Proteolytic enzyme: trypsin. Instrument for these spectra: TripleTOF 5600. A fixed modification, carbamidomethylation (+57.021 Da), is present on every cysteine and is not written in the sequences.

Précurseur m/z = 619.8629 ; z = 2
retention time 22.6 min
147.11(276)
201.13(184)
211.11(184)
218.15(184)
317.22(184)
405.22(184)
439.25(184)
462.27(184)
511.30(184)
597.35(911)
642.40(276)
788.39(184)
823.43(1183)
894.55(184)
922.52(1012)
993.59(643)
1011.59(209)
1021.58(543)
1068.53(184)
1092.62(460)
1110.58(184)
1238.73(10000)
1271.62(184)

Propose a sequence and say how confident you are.
ARGQALPEVVAK, probability 0.99

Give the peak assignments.
p at 1238.73 | b8 at 823.43 | b9 at 922.52 | b6 at 597.35 | y10-H2O at 993.59 | b10 at 1021.58 | b11 at 1092.62 | y1 at 147.11 | y10 at 1011.59 | y2-NH3 at 201.13 | y2 at 218.15 | y3 at 317.22

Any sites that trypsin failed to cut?
1: after R2.

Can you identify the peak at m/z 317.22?
m/z 317.22, ion y3, the last 3 residues (VAK), charge 1+.

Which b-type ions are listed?
b6, b8, b9, b10 and b11.